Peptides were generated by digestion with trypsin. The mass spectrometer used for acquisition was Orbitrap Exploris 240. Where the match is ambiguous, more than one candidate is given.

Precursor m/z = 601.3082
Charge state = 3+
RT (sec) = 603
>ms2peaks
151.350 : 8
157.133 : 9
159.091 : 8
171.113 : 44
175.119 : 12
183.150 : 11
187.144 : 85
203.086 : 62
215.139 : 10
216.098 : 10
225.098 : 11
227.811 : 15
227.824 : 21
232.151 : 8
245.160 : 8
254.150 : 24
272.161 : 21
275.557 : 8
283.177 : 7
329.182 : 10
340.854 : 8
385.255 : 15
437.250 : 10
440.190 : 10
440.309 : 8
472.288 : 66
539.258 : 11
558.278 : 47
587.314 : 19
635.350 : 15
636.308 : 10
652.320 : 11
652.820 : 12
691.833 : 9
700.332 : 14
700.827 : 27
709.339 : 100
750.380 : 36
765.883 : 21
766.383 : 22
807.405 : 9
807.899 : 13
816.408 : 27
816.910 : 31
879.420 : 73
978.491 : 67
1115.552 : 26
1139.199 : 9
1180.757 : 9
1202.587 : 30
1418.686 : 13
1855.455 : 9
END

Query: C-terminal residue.
Arginine (R)

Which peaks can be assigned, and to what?
  175.119 y1+
  385.255 y3+
  472.288 y4+
  587.314 y5+
  750.380 y6+
  879.420 y7+
  978.491 y8+
  1115.552 y9+
  558.278 y9++
  1202.587 y10+
  652.320 y11++
  765.883 y13++
  816.408 y14++
  171.113 b2+
  272.161 b3+
  709.339 b13++
  807.899 y14-NH3++
  254.150 b3-H2O+
  807.405 b8-NH3+
  700.332 b13-H2O++
  700.827 b13-NH3++
  187.144 int. IT-CO
  215.139 int. IT
  216.098 int. NT
  225.098 int. SH
  329.182 int. TIN
  440.190 int. NTSH
  652.820 y11++ isotope
  766.383 y13++ isotope
  816.910 y14++ isotope

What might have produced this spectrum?
1) GITINTSHVEYDSPIR, secure

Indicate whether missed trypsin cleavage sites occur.
Count: 0.

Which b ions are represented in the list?
b2, b3 and b13.

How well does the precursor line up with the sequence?
The error is +1.2 ppm relative to the theoretical m/z of 601.3075.